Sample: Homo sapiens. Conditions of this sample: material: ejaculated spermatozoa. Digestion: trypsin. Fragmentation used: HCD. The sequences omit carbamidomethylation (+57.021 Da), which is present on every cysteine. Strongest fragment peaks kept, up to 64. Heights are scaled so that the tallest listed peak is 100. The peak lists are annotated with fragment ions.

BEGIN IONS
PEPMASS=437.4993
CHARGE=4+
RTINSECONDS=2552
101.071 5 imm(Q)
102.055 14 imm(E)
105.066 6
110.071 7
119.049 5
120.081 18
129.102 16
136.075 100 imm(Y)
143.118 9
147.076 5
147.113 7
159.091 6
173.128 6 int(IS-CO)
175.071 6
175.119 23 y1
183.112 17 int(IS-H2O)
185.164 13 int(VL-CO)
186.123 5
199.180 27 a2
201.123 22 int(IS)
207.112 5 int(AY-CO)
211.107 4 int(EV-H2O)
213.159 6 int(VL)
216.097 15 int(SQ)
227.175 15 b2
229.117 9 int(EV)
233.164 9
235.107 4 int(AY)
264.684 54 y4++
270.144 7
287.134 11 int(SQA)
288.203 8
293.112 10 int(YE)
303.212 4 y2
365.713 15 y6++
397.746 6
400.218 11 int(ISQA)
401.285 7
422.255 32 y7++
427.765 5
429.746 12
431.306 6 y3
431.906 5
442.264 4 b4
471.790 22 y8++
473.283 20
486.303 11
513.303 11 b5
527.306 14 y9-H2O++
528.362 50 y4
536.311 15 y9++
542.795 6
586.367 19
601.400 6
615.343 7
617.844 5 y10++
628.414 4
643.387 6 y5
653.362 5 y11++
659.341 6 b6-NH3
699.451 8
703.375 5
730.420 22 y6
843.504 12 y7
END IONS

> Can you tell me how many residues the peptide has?
15 residues in total.

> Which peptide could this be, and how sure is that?
LISQAYEVLSDPKKR
ID confidence: confident, 99%
Runners-up: none found

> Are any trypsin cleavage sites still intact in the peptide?
2 in total, after K13 and K14.